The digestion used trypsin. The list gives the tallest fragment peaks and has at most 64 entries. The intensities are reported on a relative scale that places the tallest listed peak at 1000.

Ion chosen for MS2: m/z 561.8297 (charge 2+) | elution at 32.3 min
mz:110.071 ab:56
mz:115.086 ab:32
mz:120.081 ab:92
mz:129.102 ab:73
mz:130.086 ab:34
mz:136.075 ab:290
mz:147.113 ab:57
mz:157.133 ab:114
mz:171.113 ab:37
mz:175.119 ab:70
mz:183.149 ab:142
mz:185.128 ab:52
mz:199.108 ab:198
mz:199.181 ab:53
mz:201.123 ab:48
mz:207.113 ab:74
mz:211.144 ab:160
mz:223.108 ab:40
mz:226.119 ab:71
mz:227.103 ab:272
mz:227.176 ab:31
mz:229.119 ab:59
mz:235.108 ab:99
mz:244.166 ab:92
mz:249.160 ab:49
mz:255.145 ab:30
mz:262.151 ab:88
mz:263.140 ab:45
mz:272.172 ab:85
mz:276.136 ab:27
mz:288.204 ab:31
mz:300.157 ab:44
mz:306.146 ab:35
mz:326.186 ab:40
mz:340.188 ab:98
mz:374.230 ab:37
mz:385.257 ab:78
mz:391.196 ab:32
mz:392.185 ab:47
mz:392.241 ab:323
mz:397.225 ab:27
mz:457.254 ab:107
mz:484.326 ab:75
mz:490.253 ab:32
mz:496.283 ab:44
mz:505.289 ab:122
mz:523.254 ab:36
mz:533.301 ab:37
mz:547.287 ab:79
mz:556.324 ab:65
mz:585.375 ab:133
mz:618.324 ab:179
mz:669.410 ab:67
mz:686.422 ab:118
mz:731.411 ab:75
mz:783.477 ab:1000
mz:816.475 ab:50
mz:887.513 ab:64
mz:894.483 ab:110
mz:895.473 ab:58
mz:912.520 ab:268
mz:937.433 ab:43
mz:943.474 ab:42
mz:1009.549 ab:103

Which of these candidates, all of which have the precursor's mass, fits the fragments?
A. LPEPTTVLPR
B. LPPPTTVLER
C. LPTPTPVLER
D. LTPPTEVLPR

Option A: LPEPTTVLPR. b and y ions that find a matching peak: 12 for A, 5 for B, 5 for C and 6 for D.

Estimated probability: 99%
Fragment assignments: 171.113 internal-PT-CO; 175.119 y1; 183.149 a2; 199.108 internal-PT; 201.123 internal-TV; 211.144 b2; 227.103 internal-PE; 255.145 y2-NH3; 272.172 y2; 300.157 internal-PTT; 340.188 b3; 385.257 y3; 392.241 y7++; 484.326 y4; 496.283 y9-H2O++; 505.289 y9++; 585.375 y5; 686.422 y6; 783.477 y7; 912.520 y8